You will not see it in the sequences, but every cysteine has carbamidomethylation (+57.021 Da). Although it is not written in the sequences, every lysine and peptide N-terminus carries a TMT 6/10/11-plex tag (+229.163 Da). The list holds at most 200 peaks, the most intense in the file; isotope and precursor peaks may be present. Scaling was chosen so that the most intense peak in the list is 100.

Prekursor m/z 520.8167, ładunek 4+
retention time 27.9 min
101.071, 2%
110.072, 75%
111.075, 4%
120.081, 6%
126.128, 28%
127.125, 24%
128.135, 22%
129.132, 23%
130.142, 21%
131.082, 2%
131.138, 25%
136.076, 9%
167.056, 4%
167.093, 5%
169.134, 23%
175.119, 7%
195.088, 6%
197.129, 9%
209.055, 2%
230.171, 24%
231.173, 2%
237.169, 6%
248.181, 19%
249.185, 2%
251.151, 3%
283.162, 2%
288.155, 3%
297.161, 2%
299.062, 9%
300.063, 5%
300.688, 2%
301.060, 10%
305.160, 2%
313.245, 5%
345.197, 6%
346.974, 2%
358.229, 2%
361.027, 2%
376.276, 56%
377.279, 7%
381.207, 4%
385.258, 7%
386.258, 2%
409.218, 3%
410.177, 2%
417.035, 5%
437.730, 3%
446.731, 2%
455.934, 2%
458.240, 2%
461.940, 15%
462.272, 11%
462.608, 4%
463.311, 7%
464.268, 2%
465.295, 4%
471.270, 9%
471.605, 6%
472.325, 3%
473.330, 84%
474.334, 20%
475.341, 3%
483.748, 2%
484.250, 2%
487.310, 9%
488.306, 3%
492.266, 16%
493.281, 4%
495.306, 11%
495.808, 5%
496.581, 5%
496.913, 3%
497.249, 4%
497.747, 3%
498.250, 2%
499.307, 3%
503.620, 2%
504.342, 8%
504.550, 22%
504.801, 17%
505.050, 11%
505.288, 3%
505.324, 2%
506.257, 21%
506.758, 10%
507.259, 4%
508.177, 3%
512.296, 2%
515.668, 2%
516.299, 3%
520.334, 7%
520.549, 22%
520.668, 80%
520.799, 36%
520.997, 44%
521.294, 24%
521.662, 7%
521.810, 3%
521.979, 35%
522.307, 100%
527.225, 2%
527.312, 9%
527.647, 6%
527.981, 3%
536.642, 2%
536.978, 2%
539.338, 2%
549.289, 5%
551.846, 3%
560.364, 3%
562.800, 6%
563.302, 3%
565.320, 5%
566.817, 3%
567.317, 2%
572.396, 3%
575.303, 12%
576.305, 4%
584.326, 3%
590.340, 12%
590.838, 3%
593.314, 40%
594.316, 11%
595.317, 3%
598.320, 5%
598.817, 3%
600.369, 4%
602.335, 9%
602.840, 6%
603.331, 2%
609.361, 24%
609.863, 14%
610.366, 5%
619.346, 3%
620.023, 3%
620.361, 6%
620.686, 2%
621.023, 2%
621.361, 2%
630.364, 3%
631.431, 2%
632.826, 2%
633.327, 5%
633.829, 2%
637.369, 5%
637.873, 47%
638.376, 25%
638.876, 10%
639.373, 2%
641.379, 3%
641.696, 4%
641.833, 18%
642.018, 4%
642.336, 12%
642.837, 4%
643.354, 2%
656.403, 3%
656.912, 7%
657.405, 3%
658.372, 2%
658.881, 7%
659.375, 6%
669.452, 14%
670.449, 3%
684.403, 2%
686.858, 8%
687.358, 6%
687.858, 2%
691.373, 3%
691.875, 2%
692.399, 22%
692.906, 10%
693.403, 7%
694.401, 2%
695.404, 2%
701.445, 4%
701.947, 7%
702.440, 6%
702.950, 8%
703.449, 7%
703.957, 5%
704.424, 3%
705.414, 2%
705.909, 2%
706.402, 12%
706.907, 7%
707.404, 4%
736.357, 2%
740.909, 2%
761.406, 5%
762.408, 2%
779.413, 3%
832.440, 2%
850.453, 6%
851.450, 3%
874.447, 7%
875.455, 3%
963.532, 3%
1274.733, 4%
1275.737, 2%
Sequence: KISSDLDGHPVPK
Probability correct: 99%
Close rivals: none found
PTMs: only the fixed ones
Calculated monoisotopic mass: 2079.2297 Da
Share of listed intensity explained: 35%
Bond coverage: 8 of 12
From protein: Transketolase (Tkt, P50137)
Organism: Rattus norvegicus
Order not fixed by the main ion series: K1-D5
Identified fragments: y2 (473.33), imm H (110.07), y1 (376.28), b8(2+) (637.87), reporter (126.13), b8(2+) 13C (638.38), reporter (131.14), b7(2+) (609.36), intact tag (230.17), reporter (127.13), reporter (129.13), reporter (128.14), reporter (130.14), y2 13C (474.33), b7(2+) 13C (609.86), y4 (669.45), b9(2+) (706.40), b5(2+) (495.31), b8(2+) 13C2 (638.88), b9(3+) (471.27), y1 13C (377.28), b9(2+) 13C (706.91), b9(3+) 13C (471.61), y2(2+) (237.17), b5(2+) 13C (495.81), b7(2+) 13C2 (610.37), b9(2+) 13C2 (707.40), imm H 13C (111.08), b8 (1274.73), y2 13C2 (475.34), int ISS (288.16), y3 (572.40), b6(2+) (551.85), b8 13C (1275.74), b11(3+) (536.64), b8(2+) 13C3 (639.37), b11(3+) 13C (536.98), intact tag 13C (231.17), b10(3+) (503.62)

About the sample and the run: The sample material stems from Rattus norvegicus. The digestion used trypsin. Acquisition: HCD on Q Exactive HF.